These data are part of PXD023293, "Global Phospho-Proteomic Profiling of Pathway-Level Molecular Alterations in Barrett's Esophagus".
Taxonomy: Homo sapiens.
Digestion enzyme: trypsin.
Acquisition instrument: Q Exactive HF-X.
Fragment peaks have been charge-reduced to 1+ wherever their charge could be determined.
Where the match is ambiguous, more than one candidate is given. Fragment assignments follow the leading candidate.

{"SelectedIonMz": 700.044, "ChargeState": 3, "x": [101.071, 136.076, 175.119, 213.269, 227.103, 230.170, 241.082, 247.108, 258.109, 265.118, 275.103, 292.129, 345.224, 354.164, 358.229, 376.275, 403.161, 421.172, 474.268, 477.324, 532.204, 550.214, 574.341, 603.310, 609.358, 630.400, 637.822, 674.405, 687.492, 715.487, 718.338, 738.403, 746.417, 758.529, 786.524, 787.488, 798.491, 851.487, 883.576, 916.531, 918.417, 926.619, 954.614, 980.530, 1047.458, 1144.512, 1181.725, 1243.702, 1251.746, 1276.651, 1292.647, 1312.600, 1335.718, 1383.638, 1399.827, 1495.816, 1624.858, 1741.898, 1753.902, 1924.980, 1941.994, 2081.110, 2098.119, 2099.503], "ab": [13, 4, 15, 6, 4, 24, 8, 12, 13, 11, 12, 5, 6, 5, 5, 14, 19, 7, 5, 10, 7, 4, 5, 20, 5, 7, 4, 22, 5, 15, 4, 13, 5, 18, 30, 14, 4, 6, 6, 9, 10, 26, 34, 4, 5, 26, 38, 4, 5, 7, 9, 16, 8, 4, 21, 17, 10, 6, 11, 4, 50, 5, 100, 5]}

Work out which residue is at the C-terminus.
Arginine, symbol R.

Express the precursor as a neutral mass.
Taking the proton mass 1.00728 off the m/z and then multiplying by 3 gives 2097.110 Da.

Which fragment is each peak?
y1 (175.119), y3 (345.224), y4 (474.268), y5 (603.310), y6 (718.338), y8 (918.417), y9 (1047.458), y10 (1144.512), y12 (1312.600), y13 (1383.638), b1 (358.229), b2 (715.487), b3 (786.524), b4 (883.576), b5 (954.614), b8 (1251.746), b10 (1495.816), b11 (1624.858), b12 (1753.902), a2 (687.492), a3 (758.529), a5 (926.619), precursor (2098.119), Imm-Q (101.071), whole tag (230.170)

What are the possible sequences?
[+229.1629]-QK[+229.1629]APAPEAEDEEVAR (near certain, 99%)

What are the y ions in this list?
y1, y3, y4, y5, y6, y8, y9, y10, y12 and y13.